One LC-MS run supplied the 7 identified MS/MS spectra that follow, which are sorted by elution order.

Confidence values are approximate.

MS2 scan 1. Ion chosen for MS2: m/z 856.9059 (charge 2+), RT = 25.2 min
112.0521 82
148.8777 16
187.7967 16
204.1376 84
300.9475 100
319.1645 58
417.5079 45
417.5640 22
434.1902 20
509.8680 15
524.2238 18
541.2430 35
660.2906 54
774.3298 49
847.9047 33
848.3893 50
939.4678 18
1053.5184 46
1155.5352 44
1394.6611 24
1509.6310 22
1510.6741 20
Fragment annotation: 204.1376 is y2, 319.1645 is y3, 434.1902 is y4, 541.2430 is b5-NH3, 660.2906 is y6, 774.3298 is y7, 847.9047 is precursor-H2O^2+, 848.3893 is precursor-NH3^2+, 939.4678 is b9, 1053.5184 is b10, 1155.5352 is y11, 1394.6611 is b13
Sequence: KSNNNPNGLNPEDN(+0.98)GK (confidence 90%)
Elemental formula: C68H109N23O29 | Theoretical neutral mass: 1711.7762 Da | Bonds covered: 6 of 15 | Precursor neutral mass: 1711.797 Da | Order not fixed by the main ion series: K1-N5, P6-L9, P11-E12, G15-K16

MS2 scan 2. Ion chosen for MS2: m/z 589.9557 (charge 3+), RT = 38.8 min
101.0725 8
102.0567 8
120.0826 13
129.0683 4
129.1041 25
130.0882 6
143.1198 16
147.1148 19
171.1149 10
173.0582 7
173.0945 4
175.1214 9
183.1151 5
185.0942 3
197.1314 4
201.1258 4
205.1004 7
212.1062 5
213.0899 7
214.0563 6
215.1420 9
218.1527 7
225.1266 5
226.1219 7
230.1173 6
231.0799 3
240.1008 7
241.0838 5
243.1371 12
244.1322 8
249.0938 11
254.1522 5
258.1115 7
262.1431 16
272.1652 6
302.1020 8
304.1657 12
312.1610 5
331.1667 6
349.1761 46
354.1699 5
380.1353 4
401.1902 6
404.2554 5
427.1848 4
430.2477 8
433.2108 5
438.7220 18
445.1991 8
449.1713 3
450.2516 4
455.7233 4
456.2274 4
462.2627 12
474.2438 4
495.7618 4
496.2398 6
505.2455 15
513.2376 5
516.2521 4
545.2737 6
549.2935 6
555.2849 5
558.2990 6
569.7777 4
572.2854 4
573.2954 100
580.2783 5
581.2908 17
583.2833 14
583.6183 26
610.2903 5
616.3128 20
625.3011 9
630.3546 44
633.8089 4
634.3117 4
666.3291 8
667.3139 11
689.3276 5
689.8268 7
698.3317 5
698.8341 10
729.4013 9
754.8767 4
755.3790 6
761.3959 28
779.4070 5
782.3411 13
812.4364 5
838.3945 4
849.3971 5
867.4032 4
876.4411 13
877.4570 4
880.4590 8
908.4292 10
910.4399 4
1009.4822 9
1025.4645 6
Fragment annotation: 101.0725 is a1, 102.0567 is imm. E, 120.0826 is imm. F, 175.1214 is y1, 230.1173 is a2, 240.1008 is b2-H2O, 241.0838 is b2-NH3, 258.1115 is b2, 304.1657 is y2, 354.1699 is b3-NH3, 433.2108 is y3, 455.7233 is y7^2+, 456.2274 is y7^2+ 13C, 513.2376 is y8^2+, 569.7777 is y9^2+, 580.2783 is y4, 583.2833 is precursor-H2O^3+, 583.6183 is precursor-NH3^3+, 610.2903 is b5-H2O, 625.3011 is y10-NH3^2+, 633.8089 is y10^2+, 634.3117 is y10^2+ 13C, 667.3139 is y5, 689.3276 is y11-H2O^2+, 689.8268 is y11-NH3^2+, 698.3317 is y11^2+, 698.8341 is y11^2+ 13C, 754.8767 is y12^2+, 755.3790 is y12^2+ 13C, 782.3411 is y6, 910.4399 is y7, 1025.4645 is y8
Sequence: QEIEQIDKDSFEER isolated at M+2 (confidence 99%)
Elemental formula: C74H116N20O30 | Theoretical neutral mass: 1764.8166 Da | Bonds covered: 12 of 13 | Protein's organism: Leuconostoc gasicomitatum | Precursor neutral mass: 1766.845 Da (M+2 peak) | Order not fixed by the main ion series: Q1-E2

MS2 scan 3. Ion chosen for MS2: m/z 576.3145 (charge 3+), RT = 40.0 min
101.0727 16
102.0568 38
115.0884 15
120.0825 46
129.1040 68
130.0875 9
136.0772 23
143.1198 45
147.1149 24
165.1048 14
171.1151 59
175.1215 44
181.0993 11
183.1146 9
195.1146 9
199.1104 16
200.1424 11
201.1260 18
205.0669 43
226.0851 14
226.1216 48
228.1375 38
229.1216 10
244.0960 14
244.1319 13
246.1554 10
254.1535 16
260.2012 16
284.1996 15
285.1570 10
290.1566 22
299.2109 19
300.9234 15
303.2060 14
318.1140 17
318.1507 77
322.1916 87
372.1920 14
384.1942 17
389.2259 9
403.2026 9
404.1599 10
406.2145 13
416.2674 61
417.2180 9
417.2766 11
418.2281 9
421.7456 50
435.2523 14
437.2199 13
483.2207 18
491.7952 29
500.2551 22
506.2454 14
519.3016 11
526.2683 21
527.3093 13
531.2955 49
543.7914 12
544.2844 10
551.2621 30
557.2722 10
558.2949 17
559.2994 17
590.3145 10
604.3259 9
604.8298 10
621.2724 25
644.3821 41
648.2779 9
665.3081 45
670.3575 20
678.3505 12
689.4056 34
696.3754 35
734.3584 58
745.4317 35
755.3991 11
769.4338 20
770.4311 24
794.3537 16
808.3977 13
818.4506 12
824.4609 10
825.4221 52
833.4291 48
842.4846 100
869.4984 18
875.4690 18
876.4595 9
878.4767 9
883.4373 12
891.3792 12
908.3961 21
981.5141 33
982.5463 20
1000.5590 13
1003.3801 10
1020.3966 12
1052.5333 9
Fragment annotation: 101.0727 is imm. Q, 175.1215 is y1, 226.1216 is b2-H2O, 244.1319 is b2, 372.1920 is b3, 384.1942 is PQGT internal, 416.2674 is y4, 421.7456 is y8^2+, 483.2207 is b4-NH3, 500.2551 is b4, 531.2955 is y5, 604.8298 is y12-NH3^2+, 644.3821 is y6, 745.4317 is y7, 842.4846 is y8, 883.4373 is b8, 982.5463 is y10-H2O, 1000.5590 is y10
Sequence: DKQQPQGTPTLDGLAR isolated at M+2 (confidence 99%)
Elemental formula: C72H121N23O26 | Theoretical neutral mass: 1723.8853 Da | Bonds covered: 10 of 15 | Protein's organism: Leuconostoc gasicomitatum | Precursor neutral mass: 1725.922 Da (M+2 peak) | Order not fixed by the main ion series: D1-K2, P5-Q6, G7-T8, G13-A15

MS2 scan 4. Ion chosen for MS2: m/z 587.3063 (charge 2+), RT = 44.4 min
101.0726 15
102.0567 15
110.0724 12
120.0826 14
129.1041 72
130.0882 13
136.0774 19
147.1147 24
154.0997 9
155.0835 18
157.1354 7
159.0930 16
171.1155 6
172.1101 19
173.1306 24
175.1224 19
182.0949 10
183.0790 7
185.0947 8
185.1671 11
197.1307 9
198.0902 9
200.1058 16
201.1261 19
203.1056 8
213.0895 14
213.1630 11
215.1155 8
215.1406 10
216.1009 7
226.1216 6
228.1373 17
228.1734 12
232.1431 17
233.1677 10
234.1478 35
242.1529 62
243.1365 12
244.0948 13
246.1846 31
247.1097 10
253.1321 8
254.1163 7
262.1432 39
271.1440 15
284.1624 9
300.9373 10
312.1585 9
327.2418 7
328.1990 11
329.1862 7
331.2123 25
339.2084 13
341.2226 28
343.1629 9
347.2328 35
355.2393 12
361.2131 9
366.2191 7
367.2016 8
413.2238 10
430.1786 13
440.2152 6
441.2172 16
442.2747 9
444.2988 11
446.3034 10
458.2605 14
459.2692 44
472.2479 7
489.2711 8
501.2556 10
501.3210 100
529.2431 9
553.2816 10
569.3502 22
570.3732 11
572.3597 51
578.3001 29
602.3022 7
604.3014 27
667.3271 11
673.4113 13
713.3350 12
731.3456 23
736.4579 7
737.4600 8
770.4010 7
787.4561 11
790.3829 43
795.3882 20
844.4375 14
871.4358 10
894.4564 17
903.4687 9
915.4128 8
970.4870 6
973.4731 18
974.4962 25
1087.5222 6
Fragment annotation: 101.0726 is a1, 159.0930 is imm. W, 172.1101 is a2, 182.0949 is b2-H2O, 183.0790 is b2-NH3, 200.1058 is b2, 253.1321 is b3-H2O, 254.1163 is b3-NH3, 262.1432 is y2, 271.1440 is b3, 343.1629 is DQV internal, 361.2131 is y3, 366.2191 is b4-H2O, 367.2016 is b4-NH3, 430.1786 is WDQ internal, 472.2479 is y4-NH3, 489.2711 is y4, 553.2816 is b5-NH3, 578.3001 is precursor-H2O^2+, 604.3014 is y5, 667.3271 is b6-H2O, 790.3829 is y6, 795.3882 is b7-H2O, 894.4564 is b8-H2O, 903.4687 is y7
Sequence: QAALWDQVKD (confidence 99%)
Elemental formula: C52H80N14O17 | Theoretical neutral mass: 1172.5826 Da | Bonds covered: 7 of 9 | Precursor neutral mass: 1172.598 Da | Cleavage: one end was not made by the enzyme | Order not fixed by the main ion series: Q1-A2, K9-D10

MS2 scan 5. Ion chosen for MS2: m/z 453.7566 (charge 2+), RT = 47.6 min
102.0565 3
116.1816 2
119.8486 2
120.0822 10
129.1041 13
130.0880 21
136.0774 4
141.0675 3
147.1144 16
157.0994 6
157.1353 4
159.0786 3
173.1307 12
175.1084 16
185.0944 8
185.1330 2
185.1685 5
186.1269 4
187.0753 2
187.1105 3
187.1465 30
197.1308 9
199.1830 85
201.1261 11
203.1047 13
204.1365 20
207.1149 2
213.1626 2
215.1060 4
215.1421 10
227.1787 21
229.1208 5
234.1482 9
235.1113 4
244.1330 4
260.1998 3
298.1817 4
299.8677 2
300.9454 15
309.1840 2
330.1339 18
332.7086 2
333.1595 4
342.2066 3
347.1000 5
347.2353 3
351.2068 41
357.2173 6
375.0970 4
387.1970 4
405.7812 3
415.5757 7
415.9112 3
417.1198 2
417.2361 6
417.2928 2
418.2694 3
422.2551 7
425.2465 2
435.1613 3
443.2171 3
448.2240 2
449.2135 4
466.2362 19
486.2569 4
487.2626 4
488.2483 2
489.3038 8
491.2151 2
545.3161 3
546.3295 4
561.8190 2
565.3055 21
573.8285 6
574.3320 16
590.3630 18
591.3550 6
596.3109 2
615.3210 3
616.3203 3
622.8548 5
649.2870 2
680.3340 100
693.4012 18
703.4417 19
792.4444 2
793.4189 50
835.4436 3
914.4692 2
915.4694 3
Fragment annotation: 120.0822 is imm. F, 129.1041 is y1-H2O, 130.0880 is y1-NH3, 147.1144 is y1, 186.1269 is y2-H2O, 187.1105 is y2-NH3, 199.1830 is a2, 201.1261 is LD-CO internal, 204.1365 is y2, 215.1060 is DV internal, 227.1787 is b2, 229.1208 is LD internal, 330.1339 is DVD internal, 342.2066 is b3, 351.2068 is y3, 443.2171 is LDVD internal, 448.2240 is y4-H2O, 449.2135 is y4-NH3, 466.2362 is y4, 565.3055 is y5, 680.3340 is y6, 793.4189 is y7
Sequence: ILDVDFGK (confidence 99%)
Elemental formula: C42H67N9O13 | Theoretical neutral mass: 905.4858 Da | Bonds covered: 7 of 7 | Precursor neutral mass: 905.499 Da | Cleavage: one end was not made by the enzyme | Order not fixed by the main ion series: none

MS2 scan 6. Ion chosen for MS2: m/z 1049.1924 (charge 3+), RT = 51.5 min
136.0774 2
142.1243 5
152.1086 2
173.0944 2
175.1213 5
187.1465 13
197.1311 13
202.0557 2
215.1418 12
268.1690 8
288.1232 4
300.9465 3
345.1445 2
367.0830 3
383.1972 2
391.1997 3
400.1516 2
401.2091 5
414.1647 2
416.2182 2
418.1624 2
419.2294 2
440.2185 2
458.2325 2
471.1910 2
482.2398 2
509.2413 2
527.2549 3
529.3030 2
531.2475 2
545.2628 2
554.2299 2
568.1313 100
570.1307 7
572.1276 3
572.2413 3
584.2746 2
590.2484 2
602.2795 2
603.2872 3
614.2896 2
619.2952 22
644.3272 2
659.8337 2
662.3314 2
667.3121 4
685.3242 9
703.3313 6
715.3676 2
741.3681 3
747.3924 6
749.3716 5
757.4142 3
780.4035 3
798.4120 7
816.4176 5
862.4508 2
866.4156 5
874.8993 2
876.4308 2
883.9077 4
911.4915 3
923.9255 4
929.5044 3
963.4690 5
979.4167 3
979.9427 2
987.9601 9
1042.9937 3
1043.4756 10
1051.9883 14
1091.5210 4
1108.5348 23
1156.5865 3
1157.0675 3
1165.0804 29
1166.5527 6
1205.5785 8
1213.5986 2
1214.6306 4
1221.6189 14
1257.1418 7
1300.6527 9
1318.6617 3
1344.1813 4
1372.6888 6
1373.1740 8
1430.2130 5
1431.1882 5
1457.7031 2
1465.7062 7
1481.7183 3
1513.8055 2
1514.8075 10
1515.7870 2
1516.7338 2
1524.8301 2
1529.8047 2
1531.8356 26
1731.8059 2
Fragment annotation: 136.0774 is imm. Y, 173.0944 is TA internal, 175.1213 is y1, 187.1465 is a2, 197.1311 is b2-H2O, 215.1418 is b2, 268.1690 is b3-H2O, 288.1232 is TAD internal, 345.1445 is QSE internal, 383.1972 is b4-H2O, 391.1997 is y3, 401.2091 is b4, 440.2185 is b5-H2O, 458.2325 is b5, 482.2398 is y8^2+, 527.2549 is b6-H2O, 545.2628 is b6, 603.2872 is y10^2+, 614.2896 is b7-H2O, 619.2952 is y5, 659.8337 is y11^2+, 685.3242 is b8-H2O, 703.3313 is b8, 741.3681 is y12^2+, 747.3924 is y6, 798.4120 is b9-H2O, 816.4176 is b9, 866.4156 is y14^2+, 876.4308 is y7, 911.4915 is b10-H2O, 923.9255 is y15^2+, 929.5044 is b10, 963.4690 is y8, 987.9601 is y16^2+, 1042.9937 is y17-H2O^2+, 1043.4756 is y17-NH3^2+, 1051.9883 is y17^2+, 1091.5210 is y9, 1108.5348 is y18^2+, 1165.0804 is y19^2+, 1205.5785 is y10, 1221.6189 is y20^2+, 1257.1418 is y21^2+, 1300.6527 is y22^2+, 1318.6617 is y11, 1344.1813 is y23^2+, 1372.6888 is y24^2+, 1430.2130 is y25^2+, 1465.7062 is y26^2+, 1481.7183 is y12, 1731.8059 is y14
Sequence: LTADGSSAILLQQDSYYINQSEKPMSER isolated at M+1 (confidence 99%)
Elemental formula: C134H214N36O49S | Theoretical neutral mass: 3143.5081 Da | Bonds covered: 23 of 27 | Protein's organism: Leuconostoc gasicomitatum | Precursor neutral mass: 3144.555 Da (M+1 peak) | Order not fixed by the main ion series: L1-T2, S15-Y16, P24-M25, S26-E27

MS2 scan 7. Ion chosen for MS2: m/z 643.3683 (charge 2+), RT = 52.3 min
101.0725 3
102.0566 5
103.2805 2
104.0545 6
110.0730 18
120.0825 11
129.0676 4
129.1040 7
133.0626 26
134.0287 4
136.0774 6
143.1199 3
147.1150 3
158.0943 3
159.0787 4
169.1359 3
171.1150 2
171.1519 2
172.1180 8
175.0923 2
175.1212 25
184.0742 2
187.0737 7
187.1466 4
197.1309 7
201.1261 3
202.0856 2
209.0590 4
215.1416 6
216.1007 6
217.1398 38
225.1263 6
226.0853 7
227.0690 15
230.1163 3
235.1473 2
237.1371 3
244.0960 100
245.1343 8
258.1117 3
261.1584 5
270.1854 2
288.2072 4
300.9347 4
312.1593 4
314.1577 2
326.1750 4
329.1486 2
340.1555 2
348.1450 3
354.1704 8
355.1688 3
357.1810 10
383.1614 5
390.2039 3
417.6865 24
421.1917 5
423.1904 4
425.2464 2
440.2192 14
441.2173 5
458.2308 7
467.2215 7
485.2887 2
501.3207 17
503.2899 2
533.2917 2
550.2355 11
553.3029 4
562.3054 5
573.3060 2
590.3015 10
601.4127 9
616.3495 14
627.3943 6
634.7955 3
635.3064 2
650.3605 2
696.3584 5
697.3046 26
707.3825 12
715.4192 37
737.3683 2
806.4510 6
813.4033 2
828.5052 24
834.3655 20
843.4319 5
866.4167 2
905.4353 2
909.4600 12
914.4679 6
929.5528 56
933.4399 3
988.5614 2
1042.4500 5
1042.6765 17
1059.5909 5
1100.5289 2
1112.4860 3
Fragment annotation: 101.0725 is imm. Q, 158.0943 is y1-NH3, 175.1212 is y1, 187.1466 is IT-CO internal, 197.1309 is IT-H2O internal, 215.1416 is IT internal, 216.1007 is a2, 226.0853 is b2-H2O, 227.0690 is b2-NH3, 244.0960 is b2, 288.2072 is y2, 329.1486 is VN(+0.98)N internal, 340.1555 is b3-NH3, 357.1810 is b3, 440.2192 is b4-H2O, 458.2308 is b4, 501.3207 is y4, 553.3029 is b5-H2O, 616.3495 is y5, 715.4192 is y6, 828.5052 is y7, 929.5528 is y8
Sequence: DQITIVN(+0.98)NVIR (confidence 98%)
Elemental formula: C55H96N16O19 | Theoretical neutral mass: 1284.7038 Da | Bonds covered: 8 of 10 | Precursor neutral mass: 1284.722 Da | Order not fixed by the main ion series: D1-Q2, N8-V9

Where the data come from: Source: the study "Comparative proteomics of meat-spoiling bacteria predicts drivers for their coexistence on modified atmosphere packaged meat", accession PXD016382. Proteins were proteolysed with trypsin. Tandem mass spectra were obtained on Q Exactive HF-X by means of HCD fragmentation.